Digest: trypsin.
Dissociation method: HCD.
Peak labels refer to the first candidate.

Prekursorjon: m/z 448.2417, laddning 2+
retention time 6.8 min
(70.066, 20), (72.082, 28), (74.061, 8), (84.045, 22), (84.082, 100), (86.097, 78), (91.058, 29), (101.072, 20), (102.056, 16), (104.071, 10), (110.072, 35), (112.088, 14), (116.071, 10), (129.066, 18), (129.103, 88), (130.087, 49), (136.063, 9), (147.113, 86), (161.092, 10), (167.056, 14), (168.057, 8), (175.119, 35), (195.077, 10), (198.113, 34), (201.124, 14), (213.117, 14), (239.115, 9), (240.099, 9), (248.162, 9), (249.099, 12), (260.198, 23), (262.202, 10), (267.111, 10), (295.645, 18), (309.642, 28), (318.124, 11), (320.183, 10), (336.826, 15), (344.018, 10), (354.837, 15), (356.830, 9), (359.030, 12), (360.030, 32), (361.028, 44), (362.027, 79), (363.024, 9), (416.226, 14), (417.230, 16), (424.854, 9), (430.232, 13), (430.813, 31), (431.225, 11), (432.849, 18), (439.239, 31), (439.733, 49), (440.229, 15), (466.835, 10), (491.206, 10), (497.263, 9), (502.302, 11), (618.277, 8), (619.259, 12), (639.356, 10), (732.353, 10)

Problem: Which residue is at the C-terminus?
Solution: K = lysine.

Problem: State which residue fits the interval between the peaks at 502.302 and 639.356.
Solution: Observed 137.054, residue mass 137.059, matched to histidine (H).

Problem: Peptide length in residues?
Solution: 7 residues long.

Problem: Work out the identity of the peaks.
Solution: 147.113 [y1+]; 260.198 [y2+]; 502.302 [y4+]; 639.356 [y5+]; 320.183 [y5++]; 129.103 [y1-H2O+]; 130.087 [y1-NH3+]; 239.115 [b2-H2O+]; 240.099 [b2-NH3+]; 491.206 [b4-NH3+]; 618.277 [b5-H2O+]; 619.259 [b5-NH3+]; 309.642 [b5-H2O++]; 732.353 [b6-NH3+]; 101.072 [a1+]; 439.239 [p-H2O++]; 439.733 [p-NH3++]; 84.045 [imm. Q-NH3]; 84.082 [imm. K-NH3]; 86.097 [imm. L/I]; 110.072 [imm. H]

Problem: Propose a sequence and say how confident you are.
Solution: QQHNQLK (95%)

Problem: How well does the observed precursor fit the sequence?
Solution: Calc. m/z 448.2409, error +1.9 ppm.